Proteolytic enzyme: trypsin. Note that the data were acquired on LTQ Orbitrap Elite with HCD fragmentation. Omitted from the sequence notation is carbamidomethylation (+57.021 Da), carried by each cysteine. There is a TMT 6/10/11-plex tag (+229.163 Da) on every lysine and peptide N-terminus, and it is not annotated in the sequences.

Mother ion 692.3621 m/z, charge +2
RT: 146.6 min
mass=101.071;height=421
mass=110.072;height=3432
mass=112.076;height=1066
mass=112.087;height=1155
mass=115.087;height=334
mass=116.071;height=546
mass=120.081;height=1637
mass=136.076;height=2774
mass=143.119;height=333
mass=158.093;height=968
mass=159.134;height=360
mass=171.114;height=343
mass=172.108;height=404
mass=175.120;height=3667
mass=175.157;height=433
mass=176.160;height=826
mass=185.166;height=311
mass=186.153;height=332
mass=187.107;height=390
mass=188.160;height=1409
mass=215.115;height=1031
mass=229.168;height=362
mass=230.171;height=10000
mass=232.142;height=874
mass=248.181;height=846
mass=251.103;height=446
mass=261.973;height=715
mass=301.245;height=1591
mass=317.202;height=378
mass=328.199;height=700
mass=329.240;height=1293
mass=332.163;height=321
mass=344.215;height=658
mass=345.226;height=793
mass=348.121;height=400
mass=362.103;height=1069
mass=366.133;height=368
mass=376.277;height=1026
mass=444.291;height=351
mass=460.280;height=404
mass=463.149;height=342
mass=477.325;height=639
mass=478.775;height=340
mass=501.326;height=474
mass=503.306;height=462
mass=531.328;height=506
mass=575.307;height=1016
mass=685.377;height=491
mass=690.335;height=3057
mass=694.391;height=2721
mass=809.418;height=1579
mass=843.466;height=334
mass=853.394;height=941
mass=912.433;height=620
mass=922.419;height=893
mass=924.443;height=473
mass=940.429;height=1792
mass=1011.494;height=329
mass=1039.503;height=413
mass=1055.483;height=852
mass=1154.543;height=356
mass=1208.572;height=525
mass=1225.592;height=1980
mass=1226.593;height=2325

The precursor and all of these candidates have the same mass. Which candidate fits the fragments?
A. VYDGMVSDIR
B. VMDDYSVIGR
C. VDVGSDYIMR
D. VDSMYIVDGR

Chosen: B (VMDDYSVIGR).

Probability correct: 99%
Identified fragments: 112.087 [imm(R-17)]; 136.076 [imm(Y)]; 143.119 [internal IG-28]; 158.093 [y1-17]; 171.114 [internal IG]; 175.120 [y1]; 187.107 [internal SV]; 215.115 [y2-17]; 230.171 [cleaved tag]; 232.142 [y2]; 251.103 [internal YS]; 301.245 [a1]; 328.199 [y3-17]; 329.240 [b1]; 345.226 [y3]; 348.121 [internal DYS-18]; 362.103 [internal MDD]; 366.133 [internal DYS]; 444.291 [y4]; 460.280 [b2]; 531.328 [y5]; 575.307 [b3]; 690.335 [b4]; 694.391 [y6]; 809.418 [y7]; 853.394 [b5]; 912.433 [a6]; 922.419 [b6-18]; 924.443 [y8]; 940.429 [b6]; 1039.503 [b7]; 1055.483 [y9]